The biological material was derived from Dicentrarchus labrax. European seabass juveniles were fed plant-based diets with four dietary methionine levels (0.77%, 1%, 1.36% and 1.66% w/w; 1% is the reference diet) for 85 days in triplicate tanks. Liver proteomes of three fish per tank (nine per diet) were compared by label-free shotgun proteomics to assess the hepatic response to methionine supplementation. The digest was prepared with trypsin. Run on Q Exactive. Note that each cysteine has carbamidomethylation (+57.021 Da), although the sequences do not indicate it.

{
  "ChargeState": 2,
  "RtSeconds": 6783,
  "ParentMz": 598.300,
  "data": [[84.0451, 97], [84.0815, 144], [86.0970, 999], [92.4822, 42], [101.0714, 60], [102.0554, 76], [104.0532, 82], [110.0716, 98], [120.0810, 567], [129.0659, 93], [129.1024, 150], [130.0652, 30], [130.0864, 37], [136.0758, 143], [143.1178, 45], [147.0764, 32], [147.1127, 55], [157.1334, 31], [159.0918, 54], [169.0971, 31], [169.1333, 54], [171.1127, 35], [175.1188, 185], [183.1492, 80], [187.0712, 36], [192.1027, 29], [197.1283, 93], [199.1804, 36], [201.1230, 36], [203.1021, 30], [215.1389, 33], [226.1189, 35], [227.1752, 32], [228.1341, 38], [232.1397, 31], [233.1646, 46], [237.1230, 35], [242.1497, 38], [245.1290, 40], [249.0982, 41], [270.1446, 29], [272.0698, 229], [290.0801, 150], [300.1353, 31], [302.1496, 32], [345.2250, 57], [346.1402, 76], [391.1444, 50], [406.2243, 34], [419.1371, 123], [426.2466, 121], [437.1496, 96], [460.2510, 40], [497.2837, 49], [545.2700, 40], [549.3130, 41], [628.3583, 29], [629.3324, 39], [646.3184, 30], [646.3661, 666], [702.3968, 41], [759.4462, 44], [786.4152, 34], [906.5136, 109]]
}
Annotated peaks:
* 86.10 = imm. L/I
* 646.37 = y6
* 120.08 = imm. F
* 272.07 = b2-H2O
* 175.12 = y1
* 290.08 = b2
* 419.14 = b3-H2O
* 906.51 = y8
* 84.05 = imm. E-H2O
* 437.15 = b3
* 102.06 = a1
* 345.23 = y3
* 143.12 = internal GI-CO
* 759.45 = y7
* 549.31 = y5
* 245.13 = internal PF
* 629.33 = y6-NH3
* 228.13 = internal GIG
* 171.11 = internal GI
* 302.15 = internal PFG
* 232.14 = y2
What it could be:
#1 ECFIPFGIGR - secure
Mods: only the fixed ones
Elemental formula: C55H82N14O14S
Calculated mass: 1194.5856 Da
Explained intensity: 61%
Backbone bonds with an ion: 7 of 9
Observed mass: 1194.585 Da